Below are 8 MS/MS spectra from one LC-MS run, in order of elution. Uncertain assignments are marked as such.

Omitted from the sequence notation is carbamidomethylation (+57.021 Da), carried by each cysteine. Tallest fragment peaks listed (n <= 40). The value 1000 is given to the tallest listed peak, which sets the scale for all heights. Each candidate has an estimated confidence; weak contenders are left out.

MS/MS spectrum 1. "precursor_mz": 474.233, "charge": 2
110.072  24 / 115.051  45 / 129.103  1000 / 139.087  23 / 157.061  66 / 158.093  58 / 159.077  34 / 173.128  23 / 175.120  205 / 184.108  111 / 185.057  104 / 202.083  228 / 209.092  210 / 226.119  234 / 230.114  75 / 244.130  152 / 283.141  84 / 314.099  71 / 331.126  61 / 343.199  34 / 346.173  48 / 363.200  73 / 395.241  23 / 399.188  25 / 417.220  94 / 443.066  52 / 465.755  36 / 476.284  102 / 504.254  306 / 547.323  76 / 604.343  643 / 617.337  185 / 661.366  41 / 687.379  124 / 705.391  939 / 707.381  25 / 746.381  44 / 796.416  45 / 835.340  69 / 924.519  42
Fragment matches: 504.254 y5 | 202.083 b2 | 175.120 y1 | 617.337 y6 | 185.057 b2-NH3 | 417.220 y4 | 314.099 b3-NH3 | 331.126 b3 | 158.093 y1-NH3 | 746.381 y7
Proposed sequence: SNELSGGQR (fairly confident, 90%)
Mods: none
Theoretical neutral mass: 946.4468 Da
Explained intensity: 23%
Measured neutral mass: 946.451 Da
Probably co-isolated: DKTGALTSR, charge 2, m/z 474.76; its peaks: 244.130 b2 | 363.200 y3 | 476.284 y4 | 547.323 y5 | 604.343 y6 | 705.391 y7

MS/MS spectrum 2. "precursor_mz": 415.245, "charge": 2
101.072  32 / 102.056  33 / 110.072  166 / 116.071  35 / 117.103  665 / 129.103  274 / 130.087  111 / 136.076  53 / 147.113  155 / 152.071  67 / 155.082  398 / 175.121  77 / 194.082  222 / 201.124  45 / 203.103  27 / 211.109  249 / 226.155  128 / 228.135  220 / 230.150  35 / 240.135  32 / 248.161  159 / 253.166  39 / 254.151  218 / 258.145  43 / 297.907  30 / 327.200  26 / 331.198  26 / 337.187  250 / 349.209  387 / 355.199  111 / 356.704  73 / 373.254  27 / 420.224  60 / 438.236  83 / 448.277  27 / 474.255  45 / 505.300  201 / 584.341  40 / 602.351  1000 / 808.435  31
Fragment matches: 602.351 y6 | 155.082 internal-PG | 349.209 y3 | 129.103 y1-H2O | 211.109 b2-NH3 | 228.135 b2 | 254.151 internal-PGV | 505.300 y5 | 248.161 y2 | 147.113 y1 | 130.087 y1-NH3 | 355.199 internal-PGVT | 356.704 y7-H2O 2+ | 201.124 internal-VT | 258.145 internal-GVT | 584.341 y6-H2O | 230.150 y2-H2O | 240.135 internal-GVT-H2O | 101.072 imm. Q | 203.103 internal-TT | 448.277 y4 | 331.198 y3-H2O
Proposed sequence: VQPGVTTK (confident, 99%)
Mods: none
Theoretical neutral mass: 828.4705 Da
Explained intensity: 65%
Measured neutral mass: 828.475 Da

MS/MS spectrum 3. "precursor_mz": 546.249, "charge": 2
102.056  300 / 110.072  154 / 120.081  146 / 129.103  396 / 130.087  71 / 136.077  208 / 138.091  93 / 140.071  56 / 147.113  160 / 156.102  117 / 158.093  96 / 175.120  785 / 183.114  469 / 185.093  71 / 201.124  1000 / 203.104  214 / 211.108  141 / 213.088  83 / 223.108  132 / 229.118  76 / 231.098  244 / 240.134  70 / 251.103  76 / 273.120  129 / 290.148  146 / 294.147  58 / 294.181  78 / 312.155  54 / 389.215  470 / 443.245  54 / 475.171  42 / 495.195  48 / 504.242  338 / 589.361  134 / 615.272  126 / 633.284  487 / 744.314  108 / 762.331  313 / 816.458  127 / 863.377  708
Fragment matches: -
Proposed sequence: none found
Measured neutral mass: 1090.483 Da

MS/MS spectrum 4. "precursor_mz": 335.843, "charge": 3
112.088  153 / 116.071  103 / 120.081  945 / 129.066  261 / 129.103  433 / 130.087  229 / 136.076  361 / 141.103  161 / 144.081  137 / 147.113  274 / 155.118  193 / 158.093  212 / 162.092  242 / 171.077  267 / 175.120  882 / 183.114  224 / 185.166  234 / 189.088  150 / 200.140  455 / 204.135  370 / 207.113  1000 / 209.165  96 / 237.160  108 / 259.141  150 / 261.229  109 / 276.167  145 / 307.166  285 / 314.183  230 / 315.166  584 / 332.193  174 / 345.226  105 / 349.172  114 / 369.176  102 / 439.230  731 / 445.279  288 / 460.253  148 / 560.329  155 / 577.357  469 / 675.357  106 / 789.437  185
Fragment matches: 120.081 imm. F | 175.120 y1 | 577.357 y4 | 158.093 y1-NH3 | 789.437 y6 | 560.329 y4-NH3 | 112.088 imm. R-NH3 | 189.088 a2 | 675.357 y5-NH3
Proposed sequence: TDPDFVRR (leaning, 70%)
Measured neutral mass: 1004.507 Da

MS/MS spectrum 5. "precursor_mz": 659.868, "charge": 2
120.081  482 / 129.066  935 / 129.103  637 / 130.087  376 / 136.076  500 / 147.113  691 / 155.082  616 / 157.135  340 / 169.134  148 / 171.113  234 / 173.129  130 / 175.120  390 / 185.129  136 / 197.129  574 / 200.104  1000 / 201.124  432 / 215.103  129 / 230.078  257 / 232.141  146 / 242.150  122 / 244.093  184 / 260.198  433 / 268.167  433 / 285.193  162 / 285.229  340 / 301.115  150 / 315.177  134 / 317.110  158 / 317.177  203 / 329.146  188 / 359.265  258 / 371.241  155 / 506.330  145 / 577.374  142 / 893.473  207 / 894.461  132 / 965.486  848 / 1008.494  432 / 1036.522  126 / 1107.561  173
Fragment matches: -
Proposed sequence: unassigned
Measured neutral mass: 1317.721 Da

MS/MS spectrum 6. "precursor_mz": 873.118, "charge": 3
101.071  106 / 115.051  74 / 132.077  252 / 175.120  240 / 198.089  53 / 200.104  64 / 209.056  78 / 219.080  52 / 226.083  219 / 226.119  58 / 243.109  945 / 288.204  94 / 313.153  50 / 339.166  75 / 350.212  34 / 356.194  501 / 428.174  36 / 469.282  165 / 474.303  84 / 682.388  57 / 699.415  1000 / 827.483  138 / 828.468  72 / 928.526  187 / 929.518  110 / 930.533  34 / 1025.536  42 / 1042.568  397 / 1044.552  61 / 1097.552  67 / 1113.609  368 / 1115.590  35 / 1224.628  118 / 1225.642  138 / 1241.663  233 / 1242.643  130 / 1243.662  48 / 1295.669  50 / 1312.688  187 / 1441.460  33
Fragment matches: -
Proposed sequence: no reliable match
Measured neutral mass: 2616.332 Da

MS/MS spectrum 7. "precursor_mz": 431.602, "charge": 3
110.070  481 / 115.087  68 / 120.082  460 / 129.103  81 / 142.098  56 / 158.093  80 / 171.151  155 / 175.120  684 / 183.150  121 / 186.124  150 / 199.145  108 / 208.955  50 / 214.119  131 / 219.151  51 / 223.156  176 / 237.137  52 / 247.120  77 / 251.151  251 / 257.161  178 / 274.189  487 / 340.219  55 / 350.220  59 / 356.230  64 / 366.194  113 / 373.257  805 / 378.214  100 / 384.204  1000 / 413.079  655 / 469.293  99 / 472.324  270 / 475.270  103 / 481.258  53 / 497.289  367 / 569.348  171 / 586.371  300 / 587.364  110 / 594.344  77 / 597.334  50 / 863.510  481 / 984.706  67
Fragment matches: 384.204 b3 | 373.257 y3 | 175.120 y1 | 274.189 y2 | 110.070 imm. H | 120.082 imm. F | 497.289 b4 | 586.371 y5 | 472.324 y4 | 251.151 internal-HL | 257.161 y2-NH3 | 223.156 internal-HL-CO | 569.348 y5-NH3 | 171.151 internal-VV-CO | 186.124 internal-NV-CO | 214.119 internal-NV | 366.194 b3-H2O | 199.145 internal-VV | 469.293 a4 | 158.093 y1-NH3 | 594.344 b5 | 356.230 y3-NH3 | 350.220 internal-VHL | 237.137 internal-VH | 219.151 a2
Proposed sequence: FVHLPINVVVR (confident, 99%)
Mods: none
Theoretical neutral mass: 1291.7765 Da
Explained intensity: 76%
Measured neutral mass: 1291.784 Da

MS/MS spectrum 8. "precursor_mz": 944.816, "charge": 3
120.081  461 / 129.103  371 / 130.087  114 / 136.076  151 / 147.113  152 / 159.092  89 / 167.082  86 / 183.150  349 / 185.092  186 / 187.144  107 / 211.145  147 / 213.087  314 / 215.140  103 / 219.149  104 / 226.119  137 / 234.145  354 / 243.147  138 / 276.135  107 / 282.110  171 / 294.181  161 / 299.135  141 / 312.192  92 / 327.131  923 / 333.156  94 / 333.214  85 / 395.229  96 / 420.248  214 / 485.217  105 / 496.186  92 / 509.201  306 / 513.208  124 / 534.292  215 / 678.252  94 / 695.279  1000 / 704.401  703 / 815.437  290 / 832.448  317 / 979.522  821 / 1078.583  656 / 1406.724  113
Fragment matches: -
Proposed sequence: no peptide assigned
Measured neutral mass: 2831.426 Da

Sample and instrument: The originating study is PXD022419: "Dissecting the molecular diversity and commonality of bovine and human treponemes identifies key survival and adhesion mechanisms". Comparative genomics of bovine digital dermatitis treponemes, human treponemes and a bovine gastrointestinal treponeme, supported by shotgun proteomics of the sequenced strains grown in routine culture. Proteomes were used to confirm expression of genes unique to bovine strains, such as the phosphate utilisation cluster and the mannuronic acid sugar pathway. Digestion protease: trypsin. The mass spectrometer was Q Exactive.